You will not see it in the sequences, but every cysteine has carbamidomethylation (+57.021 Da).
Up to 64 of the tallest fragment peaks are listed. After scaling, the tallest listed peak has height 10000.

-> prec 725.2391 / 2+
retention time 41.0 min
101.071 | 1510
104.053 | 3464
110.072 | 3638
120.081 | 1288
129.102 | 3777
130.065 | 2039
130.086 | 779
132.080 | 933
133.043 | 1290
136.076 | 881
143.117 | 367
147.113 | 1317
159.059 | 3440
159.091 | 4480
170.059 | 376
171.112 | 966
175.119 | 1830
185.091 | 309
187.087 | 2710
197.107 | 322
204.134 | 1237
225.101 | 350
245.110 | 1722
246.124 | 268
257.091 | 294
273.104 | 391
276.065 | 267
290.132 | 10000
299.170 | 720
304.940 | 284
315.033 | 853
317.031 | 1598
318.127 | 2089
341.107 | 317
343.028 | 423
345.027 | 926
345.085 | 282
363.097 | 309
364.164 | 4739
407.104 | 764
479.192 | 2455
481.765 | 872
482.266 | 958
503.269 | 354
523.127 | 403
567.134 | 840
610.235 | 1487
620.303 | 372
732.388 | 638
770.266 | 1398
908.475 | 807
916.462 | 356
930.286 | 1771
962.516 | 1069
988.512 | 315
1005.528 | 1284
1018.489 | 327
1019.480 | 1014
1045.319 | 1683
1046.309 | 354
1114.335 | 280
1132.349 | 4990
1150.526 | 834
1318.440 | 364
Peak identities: a2 at 290.132, y9 at 1132.349, y3 at 364.164, imm(W) at 159.091, y1-H2O at 129.102, imm(M) at 104.053, y4 at 479.192, b2 at 318.127, y7 at 930.286, y8 at 1045.319, y5 at 610.235, y6 at 770.266, y1 at 147.113, imm(C(cam)) at 133.043, y2 at 204.134, int DCCM at 567.134, y1-NH3 at 130.086, int CMD at 407.104, int SDCC at 523.127, y10 at 1318.440, int SDC at 363.097, int SDC-H2O at 345.085, y9-H2O at 1114.335, int DC at 276.065
Peptide call: MWSDCCMDCGK
Reliability: very strong, 99%
Other contenders: nothing close
Modifications: only the fixed ones
Calculated monoisotopic mass: 1448.4651 Da
Matched intensity: 57%
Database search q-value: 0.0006
Precursor neutral mass: 1448.464 Da

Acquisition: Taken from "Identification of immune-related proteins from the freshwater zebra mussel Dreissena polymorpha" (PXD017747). The sample derives from Dreissena polymorpha. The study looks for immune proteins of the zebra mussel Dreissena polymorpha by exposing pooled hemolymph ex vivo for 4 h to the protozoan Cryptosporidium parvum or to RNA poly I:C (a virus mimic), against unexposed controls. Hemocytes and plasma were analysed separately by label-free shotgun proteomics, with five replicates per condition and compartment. Proteolytic enzyme: trypsin. MS instrument: Q Exactive HF.